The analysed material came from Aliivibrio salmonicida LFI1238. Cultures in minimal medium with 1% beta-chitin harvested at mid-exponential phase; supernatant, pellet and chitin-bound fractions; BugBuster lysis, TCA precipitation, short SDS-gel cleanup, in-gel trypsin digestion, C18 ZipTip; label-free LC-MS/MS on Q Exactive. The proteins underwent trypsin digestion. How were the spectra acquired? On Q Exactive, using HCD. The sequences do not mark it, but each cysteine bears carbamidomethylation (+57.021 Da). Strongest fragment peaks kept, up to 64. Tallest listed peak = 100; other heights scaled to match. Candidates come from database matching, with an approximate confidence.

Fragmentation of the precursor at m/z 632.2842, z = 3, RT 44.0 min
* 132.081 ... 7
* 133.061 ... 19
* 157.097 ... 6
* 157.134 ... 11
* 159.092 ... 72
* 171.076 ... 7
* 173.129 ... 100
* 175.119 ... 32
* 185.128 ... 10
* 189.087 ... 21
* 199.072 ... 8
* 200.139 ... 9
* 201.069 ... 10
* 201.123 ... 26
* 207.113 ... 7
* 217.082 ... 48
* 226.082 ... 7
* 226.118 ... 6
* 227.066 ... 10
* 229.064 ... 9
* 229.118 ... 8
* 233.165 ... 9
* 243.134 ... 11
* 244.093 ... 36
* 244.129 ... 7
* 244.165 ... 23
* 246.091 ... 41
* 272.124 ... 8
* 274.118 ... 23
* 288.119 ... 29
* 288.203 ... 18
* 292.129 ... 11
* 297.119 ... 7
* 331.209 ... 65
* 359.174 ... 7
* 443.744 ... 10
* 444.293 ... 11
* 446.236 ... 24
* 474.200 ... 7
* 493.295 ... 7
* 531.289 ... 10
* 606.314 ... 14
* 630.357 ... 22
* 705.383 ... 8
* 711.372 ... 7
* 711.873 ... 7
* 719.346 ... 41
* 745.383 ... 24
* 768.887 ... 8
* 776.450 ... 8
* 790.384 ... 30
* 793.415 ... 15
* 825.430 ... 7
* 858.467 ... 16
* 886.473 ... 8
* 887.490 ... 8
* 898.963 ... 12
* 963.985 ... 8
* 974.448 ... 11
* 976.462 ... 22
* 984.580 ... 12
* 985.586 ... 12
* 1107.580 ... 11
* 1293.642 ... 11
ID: MNIDTDTQWASWDGVR - 0.99
PTMs: none
Precursor error: -0.4 ppm
Intensity explained: 32%
From protein: Fructose-bisphosphate aldolase (fbaA, B6EMW3)
Residues: 285-300
Order not fixed by the main ion series: M1-N2, T5-Q8, S11-W12, G14-V15
Annotated peaks: y1 (175.119); y3 (331.209); y4 (446.236); y6 (719.346); y7 (790.384); y8 (976.462); b2 (246.091); b3 (359.174); b4 (474.200); b2-NH3 (229.064); internal DGV (272.124); immonium W (159.092)
Probable co-eluting peptide: GSFLIDADGLVR [z=2] - b3 (292.129); y4 (444.293); y6 (630.357); y7 (745.383); y8 (858.467)